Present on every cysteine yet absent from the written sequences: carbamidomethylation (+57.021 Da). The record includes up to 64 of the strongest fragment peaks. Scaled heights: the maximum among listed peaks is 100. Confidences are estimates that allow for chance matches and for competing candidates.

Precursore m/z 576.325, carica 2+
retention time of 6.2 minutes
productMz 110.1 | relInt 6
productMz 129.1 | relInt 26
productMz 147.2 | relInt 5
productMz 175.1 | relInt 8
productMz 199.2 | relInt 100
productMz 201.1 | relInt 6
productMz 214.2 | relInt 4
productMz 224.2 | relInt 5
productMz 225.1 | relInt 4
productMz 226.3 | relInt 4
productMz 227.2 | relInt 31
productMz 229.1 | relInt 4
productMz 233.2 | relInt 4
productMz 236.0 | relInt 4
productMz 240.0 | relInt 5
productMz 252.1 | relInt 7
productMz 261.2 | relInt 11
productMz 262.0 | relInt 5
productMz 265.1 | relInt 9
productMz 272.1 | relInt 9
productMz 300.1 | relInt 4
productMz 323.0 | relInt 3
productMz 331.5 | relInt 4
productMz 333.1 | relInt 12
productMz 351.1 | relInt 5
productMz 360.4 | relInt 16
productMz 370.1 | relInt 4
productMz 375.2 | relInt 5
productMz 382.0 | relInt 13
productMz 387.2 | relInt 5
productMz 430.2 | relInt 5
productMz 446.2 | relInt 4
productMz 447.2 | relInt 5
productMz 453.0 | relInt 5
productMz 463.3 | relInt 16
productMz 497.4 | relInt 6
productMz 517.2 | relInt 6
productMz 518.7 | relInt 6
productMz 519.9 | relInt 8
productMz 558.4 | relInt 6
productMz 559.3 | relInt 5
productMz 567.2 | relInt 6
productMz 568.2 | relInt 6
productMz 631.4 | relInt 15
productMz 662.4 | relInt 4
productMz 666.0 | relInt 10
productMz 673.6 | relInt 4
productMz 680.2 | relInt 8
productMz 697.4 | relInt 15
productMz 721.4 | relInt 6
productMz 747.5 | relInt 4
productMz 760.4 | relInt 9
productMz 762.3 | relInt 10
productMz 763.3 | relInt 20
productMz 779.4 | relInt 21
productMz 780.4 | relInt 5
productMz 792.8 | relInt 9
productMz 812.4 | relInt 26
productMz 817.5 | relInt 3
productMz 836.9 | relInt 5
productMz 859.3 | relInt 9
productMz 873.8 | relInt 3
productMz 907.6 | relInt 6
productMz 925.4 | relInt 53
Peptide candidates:
- IILDEAHNVK | likely
- LILDEAHNVK | long shot
I/L variants: identical fragment masses.
Fragment annotation (best match):
productMz 110.1 | relInt 6 | assignment H immonium
productMz 129.1 | relInt 26 | assignment y1-18
productMz 147.2 | relInt 5 | assignment y1
productMz 175.1 | relInt 8 | assignment n/a
productMz 199.2 | relInt 100 | assignment a2
productMz 201.1 | relInt 6 | assignment n/a
productMz 214.2 | relInt 4 | assignment n/a
productMz 224.2 | relInt 5 | assignment n/a
productMz 225.1 | relInt 4 | assignment n/a
productMz 226.3 | relInt 4 | assignment n/a
productMz 227.2 | relInt 31 | assignment b2
productMz 229.1 | relInt 4 | assignment n/a
productMz 233.2 | relInt 4 | assignment n/a
productMz 236.0 | relInt 4 | assignment n/a
productMz 240.0 | relInt 5 | assignment n/a
productMz 252.1 | relInt 7 | assignment n/a
productMz 261.2 | relInt 11 | assignment n/a
productMz 262.0 | relInt 5 | assignment n/a
productMz 265.1 | relInt 9 | assignment n/a
productMz 272.1 | relInt 9 | assignment n/a
productMz 300.1 | relInt 4 | assignment n/a
productMz 323.0 | relInt 3 | assignment n/a
productMz 331.5 | relInt 4 | assignment n/a
productMz 333.1 | relInt 12 | assignment n/a
productMz 351.1 | relInt 5 | assignment n/a
productMz 360.4 | relInt 16 | assignment y3
productMz 370.1 | relInt 4 | assignment n/a
productMz 375.2 | relInt 5 | assignment n/a
productMz 382.0 | relInt 13 | assignment n/a
productMz 387.2 | relInt 5 | assignment n/a
productMz 430.2 | relInt 5 | assignment n/a
productMz 446.2 | relInt 4 | assignment n/a
productMz 447.2 | relInt 5 | assignment n/a
productMz 453.0 | relInt 5 | assignment n/a
productMz 463.3 | relInt 16 | assignment y8(2+)
productMz 497.4 | relInt 6 | assignment y4
productMz 517.2 | relInt 6 | assignment n/a
productMz 518.7 | relInt 6 | assignment n/a
productMz 519.9 | relInt 8 | assignment n/a
productMz 558.4 | relInt 6 | assignment n/a
productMz 559.3 | relInt 5 | assignment n/a
productMz 567.2 | relInt 6 | assignment n/a
productMz 568.2 | relInt 6 | assignment n/a
productMz 631.4 | relInt 15 | assignment n/a
productMz 662.4 | relInt 4 | assignment n/a
productMz 666.0 | relInt 10 | assignment n/a
productMz 673.6 | relInt 4 | assignment n/a
productMz 680.2 | relInt 8 | assignment n/a
productMz 697.4 | relInt 15 | assignment y6
productMz 721.4 | relInt 6 | assignment n/a
productMz 747.5 | relInt 4 | assignment n/a
productMz 760.4 | relInt 9 | assignment n/a
productMz 762.3 | relInt 10 | assignment n/a
productMz 763.3 | relInt 20 | assignment n/a
productMz 779.4 | relInt 21 | assignment n/a
productMz 780.4 | relInt 5 | assignment n/a
productMz 792.8 | relInt 9 | assignment n/a
productMz 812.4 | relInt 26 | assignment y7
productMz 817.5 | relInt 3 | assignment n/a
productMz 836.9 | relInt 5 | assignment n/a
productMz 859.3 | relInt 9 | assignment n/a
productMz 873.8 | relInt 3 | assignment n/a
productMz 907.6 | relInt 6 | assignment y8-18
productMz 925.4 | relInt 53 | assignment y8

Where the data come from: Proteins were cut into peptides with trypsin. Instrument = Orbitrap Fusion Lumos. Fragment masses are of low resolution, good to about 0.5 m/z.